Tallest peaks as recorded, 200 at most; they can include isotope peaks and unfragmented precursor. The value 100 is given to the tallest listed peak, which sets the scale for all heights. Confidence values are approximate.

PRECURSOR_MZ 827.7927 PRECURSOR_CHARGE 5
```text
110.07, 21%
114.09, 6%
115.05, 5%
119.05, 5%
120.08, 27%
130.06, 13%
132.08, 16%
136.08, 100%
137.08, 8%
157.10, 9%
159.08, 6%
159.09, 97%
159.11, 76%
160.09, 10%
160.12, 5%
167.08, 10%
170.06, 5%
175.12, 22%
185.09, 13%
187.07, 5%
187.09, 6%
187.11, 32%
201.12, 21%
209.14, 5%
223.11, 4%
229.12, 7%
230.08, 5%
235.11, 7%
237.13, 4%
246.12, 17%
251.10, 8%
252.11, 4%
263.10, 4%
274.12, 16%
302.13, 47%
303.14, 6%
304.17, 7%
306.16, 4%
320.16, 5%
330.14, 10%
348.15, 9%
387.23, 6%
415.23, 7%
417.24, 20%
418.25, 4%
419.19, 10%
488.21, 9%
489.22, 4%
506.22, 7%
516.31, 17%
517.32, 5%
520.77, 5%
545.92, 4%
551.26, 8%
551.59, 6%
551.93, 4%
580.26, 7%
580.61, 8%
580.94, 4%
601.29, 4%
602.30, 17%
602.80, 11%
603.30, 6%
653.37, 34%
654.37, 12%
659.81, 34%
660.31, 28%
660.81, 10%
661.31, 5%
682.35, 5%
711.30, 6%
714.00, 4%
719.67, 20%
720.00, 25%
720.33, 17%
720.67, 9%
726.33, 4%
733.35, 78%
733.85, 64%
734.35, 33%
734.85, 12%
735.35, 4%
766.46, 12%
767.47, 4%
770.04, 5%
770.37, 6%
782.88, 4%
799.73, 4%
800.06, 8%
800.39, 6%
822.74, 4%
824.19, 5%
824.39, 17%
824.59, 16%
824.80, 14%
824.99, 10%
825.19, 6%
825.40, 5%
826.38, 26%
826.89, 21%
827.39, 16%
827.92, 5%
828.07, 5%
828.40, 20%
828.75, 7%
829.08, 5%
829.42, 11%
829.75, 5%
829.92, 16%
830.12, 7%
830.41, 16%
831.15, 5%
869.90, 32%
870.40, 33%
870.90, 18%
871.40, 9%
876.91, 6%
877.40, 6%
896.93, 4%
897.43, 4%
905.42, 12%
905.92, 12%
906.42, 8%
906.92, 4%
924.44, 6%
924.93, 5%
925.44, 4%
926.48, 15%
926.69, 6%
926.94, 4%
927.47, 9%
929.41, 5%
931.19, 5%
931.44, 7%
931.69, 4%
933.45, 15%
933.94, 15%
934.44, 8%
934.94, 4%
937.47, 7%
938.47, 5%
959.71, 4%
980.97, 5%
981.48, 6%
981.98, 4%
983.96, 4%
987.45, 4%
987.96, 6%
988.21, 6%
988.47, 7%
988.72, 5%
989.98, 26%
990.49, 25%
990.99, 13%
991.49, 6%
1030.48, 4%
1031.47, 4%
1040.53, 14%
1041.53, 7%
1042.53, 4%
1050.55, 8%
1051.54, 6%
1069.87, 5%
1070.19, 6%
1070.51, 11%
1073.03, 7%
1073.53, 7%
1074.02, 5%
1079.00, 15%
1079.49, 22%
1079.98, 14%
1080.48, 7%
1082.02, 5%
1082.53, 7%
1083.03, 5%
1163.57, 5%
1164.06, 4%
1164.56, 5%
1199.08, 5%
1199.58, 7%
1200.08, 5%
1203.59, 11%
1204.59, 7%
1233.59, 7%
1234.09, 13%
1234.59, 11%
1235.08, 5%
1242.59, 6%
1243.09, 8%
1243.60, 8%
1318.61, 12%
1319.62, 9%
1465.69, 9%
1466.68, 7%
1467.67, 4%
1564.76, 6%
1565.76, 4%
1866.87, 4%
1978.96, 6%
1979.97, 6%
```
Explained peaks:
m/z 175.12: y1+
m/z 304.17: y2+
m/z 417.24: y3+
m/z 516.31: y4+
m/z 653.37: y5+
m/z 766.46: y6+
m/z 926.48: y7+
m/z 1040.53: y8+
m/z 520.77: y8++
m/z 1203.59: y9+
m/z 602.30: y9++
m/z 1318.61: y10+
m/z 659.81: y10++
m/z 1465.69: y11+
m/z 733.35: y11++
m/z 551.26: y12+++
m/z 869.90: y13++
m/z 580.26: y13+++
m/z 905.42: y14++
m/z 1079.00: y17++
m/z 719.67: y17+++
m/z 187.11: b2+
m/z 302.13: b3+
m/z 601.29: b6+
m/z 929.41: b9+
m/z 1030.48: b10+
m/z 876.91: b16++
m/z 933.45: b17++
m/z 1978.96: b18+
m/z 989.98: b18++
m/z 1082.02: b20++
m/z 1163.57: b21++
m/z 1199.08: b22++
m/z 1242.59: b23++
m/z 924.44: b17-H2O++
m/z 980.97: b18-H2O++
m/z 981.48: b18-NH3++
m/z 1073.03: b20-H2O++
m/z 1233.59: b23-H2O++
m/z 1234.09: b23-NH3++
m/z 159.11: a2+
m/z 824.19: parent-H2O^5
m/z 824.39: parent-NH3^5
m/z 157.10: int. PS-CO
m/z 159.08: int. AS
m/z 167.08: int. PS-H2O
m/z 185.09: int. PS
m/z 187.07: int. GE
m/z 201.12: int. VT
m/z 209.14: int. HV-CO
m/z 223.11: int. SY-CO
m/z 229.12: int. DL
m/z 230.08: int. DN
m/z 235.11: int. YA
m/z 237.13: int. HV
m/z 246.12: int. SW-CO
m/z 251.10: int. SY
m/z 263.10: int. FD
m/z 274.12: int. SW
m/z 330.14: int. PSY-H2O
m/z 348.15: int. PSY
m/z 419.19: int. PSYA
m/z 506.22: int. PSYAS
m/z 110.07: imm(H)
m/z 120.08: imm(F)
m/z 136.08: imm(Y)
m/z 159.09: imm(W)
m/z 137.08: imm(Y) isotope
m/z 160.09: imm(W) isotope
m/z 160.12: a2+ isotope
m/z 303.14: b3+ isotope
m/z 418.25: y3+ isotope
m/z 517.32: y4+ isotope
m/z 551.59: y12+++ isotope
m/z 551.93: y12+++ 2nd isotope
m/z 602.80: y9++ isotope
m/z 603.30: y9++ 2nd isotope
m/z 654.37: y5+ isotope
m/z 660.31: y10++ isotope
m/z 660.81: y10++ 2nd isotope
m/z 661.31: y10++ 3rd isotope
m/z 720.00: y17+++ isotope
m/z 720.33: y17+++ 2nd isotope
m/z 720.67: y17+++ 3rd isotope
m/z 733.85: y11++ isotope
m/z 734.35: y11++ 2nd isotope
m/z 734.85: y11++ 3rd isotope
m/z 767.47: y6+ isotope
m/z 824.59: parent-NH3^5 isotope
m/z 824.80: parent-NH3^5 2nd isotope
m/z 824.99: parent-NH3^5 3rd isotope
m/z 870.40: y13++ isotope
m/z 870.90: y13++ 2nd isotope
m/z 871.40: y13++ 3rd isotope
m/z 905.92: y14++ isotope
m/z 906.42: y14++ 2nd isotope
m/z 906.92: y14++ 3rd isotope
m/z 924.93: b17-H2O++ isotope
m/z 925.44: b17-H2O++ 2nd isotope
m/z 933.94: b17++ isotope
m/z 934.44: b17++ 2nd isotope
m/z 934.94: b17++ 3rd isotope
m/z 981.98: b18-NH3++ isotope
m/z 990.49: b18++ isotope
m/z 990.99: b18++ 2nd isotope
m/z 991.49: b18++ 3rd isotope
m/z 1041.53: y8+ isotope
m/z 1042.53: y8+ 2nd isotope
m/z 1073.53: b20-H2O++ isotope
m/z 1074.02: b20-H2O++ 2nd isotope
m/z 1079.49: y17++ isotope
m/z 1082.53: b20++ isotope
m/z 1083.03: b20++ 2nd isotope
m/z 1164.06: b21++ isotope
m/z 1164.56: b21++ 2nd isotope
m/z 1199.58: b22++ isotope
m/z 1200.08: b22++ 2nd isotope
m/z 1204.59: y9+ isotope
m/z 1234.59: b23-NH3++ isotope
m/z 1243.09: b23++ isotope
m/z 1243.60: b23++ 2nd isotope
m/z 1319.62: y10+ isotope
m/z 1466.68: y11+ isotope
m/z 1979.97: b18+ isotope
Possible identities:
* SVDLGEDNVTEQTNHIIIPSYASWFDYNC(cam)IHVIER	secure
Mods: carbamidomethylation on C29
Formula: C183H272N48O60S
Monoisotopic mass: 4133.9429 Da
Matched intensity: 77%
Backbone bonds with an ion: 23 of 34
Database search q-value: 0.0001
Taxon: Homo sapiens
Neutral mass: 4133.927 Da
Order taken from the database: S1-V2, L4-E6, D7-V9, E11-I16, P19-S20

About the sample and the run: Sample origin: Homo sapiens. PBAF (expressed in Expi293F cells) mixed 1:1 with acetylated nucleosome plus ADP-BeF3, cross-linked with DSS, acetone precipitated, reduced, alkylated, trypsin digested, C18 desalted; EASY-nLC, Q Exactive DDA, pLink2 analysis. Sample conditions: strain: Expi293F; material: purified recombinant PBAF complex bound to acetylated nucleosome; treatment: DSS cross-linking with ADP-BeF3. Digestion enzyme: trypsin. How were the spectra acquired? On Q Exactive, using HCD.